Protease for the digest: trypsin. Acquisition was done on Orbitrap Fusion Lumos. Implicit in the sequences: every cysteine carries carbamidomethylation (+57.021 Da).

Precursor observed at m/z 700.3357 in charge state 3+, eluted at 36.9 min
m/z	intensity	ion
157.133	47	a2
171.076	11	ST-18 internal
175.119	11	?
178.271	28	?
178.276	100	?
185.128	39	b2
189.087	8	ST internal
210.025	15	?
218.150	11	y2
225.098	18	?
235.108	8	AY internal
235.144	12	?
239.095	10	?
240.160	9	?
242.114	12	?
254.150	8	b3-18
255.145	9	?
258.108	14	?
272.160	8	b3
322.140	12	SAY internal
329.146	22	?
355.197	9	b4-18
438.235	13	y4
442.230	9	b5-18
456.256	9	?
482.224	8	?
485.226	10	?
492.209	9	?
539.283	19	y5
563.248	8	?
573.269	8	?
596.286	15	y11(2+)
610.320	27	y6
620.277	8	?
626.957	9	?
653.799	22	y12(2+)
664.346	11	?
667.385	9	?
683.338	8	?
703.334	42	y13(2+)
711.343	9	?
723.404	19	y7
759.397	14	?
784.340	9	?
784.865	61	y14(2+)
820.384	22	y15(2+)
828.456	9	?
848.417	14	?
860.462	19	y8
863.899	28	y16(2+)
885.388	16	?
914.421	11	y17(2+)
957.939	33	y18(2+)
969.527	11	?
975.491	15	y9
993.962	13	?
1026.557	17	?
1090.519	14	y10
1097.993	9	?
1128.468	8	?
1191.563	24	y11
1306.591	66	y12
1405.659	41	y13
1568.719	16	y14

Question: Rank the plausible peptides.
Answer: LASTSAYVDTDDHIATGYAK
Assignment confidence: 99%

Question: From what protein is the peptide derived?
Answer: Cyclin-dependent kinase inhibitor FAR1 (FAR1, P21268), residues 691 to 710.

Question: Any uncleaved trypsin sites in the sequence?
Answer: The peptide contains none.